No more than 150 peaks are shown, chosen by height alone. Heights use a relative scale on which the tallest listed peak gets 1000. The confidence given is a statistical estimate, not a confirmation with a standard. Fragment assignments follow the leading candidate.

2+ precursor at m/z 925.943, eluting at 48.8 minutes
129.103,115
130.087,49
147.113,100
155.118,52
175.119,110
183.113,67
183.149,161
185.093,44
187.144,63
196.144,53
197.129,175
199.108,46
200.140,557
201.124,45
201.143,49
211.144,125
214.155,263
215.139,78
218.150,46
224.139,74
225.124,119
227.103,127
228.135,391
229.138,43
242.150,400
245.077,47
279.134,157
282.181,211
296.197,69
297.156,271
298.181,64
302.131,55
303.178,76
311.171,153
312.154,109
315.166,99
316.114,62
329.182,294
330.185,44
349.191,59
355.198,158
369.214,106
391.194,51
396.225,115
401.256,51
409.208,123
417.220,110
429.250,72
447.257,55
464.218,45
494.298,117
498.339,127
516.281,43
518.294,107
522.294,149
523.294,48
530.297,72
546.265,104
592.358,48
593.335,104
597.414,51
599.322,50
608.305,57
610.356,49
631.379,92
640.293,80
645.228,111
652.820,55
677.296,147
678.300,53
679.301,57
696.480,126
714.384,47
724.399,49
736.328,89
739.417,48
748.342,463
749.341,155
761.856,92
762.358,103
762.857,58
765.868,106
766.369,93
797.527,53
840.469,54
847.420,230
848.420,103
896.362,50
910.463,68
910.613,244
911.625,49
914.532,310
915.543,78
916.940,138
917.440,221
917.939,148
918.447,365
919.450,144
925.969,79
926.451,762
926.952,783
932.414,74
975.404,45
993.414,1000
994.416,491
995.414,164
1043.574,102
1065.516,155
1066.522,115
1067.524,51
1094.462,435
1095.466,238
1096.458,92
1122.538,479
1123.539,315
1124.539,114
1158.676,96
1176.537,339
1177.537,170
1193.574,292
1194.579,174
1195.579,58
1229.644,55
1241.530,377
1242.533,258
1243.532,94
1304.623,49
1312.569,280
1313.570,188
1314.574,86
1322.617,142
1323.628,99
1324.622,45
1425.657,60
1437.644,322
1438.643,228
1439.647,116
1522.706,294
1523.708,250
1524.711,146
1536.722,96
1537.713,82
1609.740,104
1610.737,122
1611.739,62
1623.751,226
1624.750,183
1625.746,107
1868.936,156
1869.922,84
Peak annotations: y1 = 147.11, y2 = 218.15, y3 = 349.19, y4 = 464.22, y7 = 736.33, y8 = 896.36, y9 = 993.41, y10 = 1094.46, y11 = 1241.53, y12 = 1312.57, y13 = 1425.66, y14 = 1522.71, y14++ = 761.86, y15 = 1609.74, b2 = 242.15, b3 = 329.18, b6 = 610.36, y1-H2O = 129.10, y1-NH3 = 130.09, y2-H2O = 200.14, y2-NH3 = 201.12, y9-H2O = 975.40, b2-H2O = 224.14, b2-NH3 = 225.12, b3-H2O = 311.17, b3-NH3 = 312.15, b4-NH3 = 409.21, b5-NH3 = 522.29, b6-NH3 = 593.34, b7-H2O = 739.42, b8-H2O = 840.47, a2 = 214.16, precursor-H2O++ = 916.94, int. PLA = 282.18, int. LSP = 298.18, int. SPLA = 369.21, int. AFTP = 417.22, int. PLAF = 429.25, int. PLAFT = 530.30, int. PC[Carbamidomethyl]GSQD = 645.23, y2-H2O isotope = 201.14, b3 isotope = 330.19, b5-NH3 isotope = 523.29, y14++ isotope = 762.36, y14++ 2nd isotope = 762.86, precursor-H2O++ isotope = 917.44, precursor-H2O++ 2nd isotope = 917.94, y9 isotope = 994.42, y9 2nd isotope = 995.41, y10 isotope = 1095.47, y10 2nd isotope = 1096.46, y11 isotope = 1242.53, y11 2nd isotope = 1243.53, y12 isotope = 1313.57, y12 2nd isotope = 1314.57, y14 isotope = 1523.71, y14 2nd isotope = 1524.71, y15 isotope = 1610.74, y15 2nd isotope = 1611.74
Call: QLSPLAFTPC[Carbamidomethyl]GSQDMAK, 99%
Monoisotopic mass: 1849.8703 Da; Share of listed intensity explained: 43%; Cleavages seen: 13 of 16; Observed mass: 1849.871 Da

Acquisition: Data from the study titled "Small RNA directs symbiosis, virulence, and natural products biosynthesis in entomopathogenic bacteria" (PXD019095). The specimen is from Photorhabdus laumondii. Protein cleavage by trypsin. Instrument used: Q Exactive.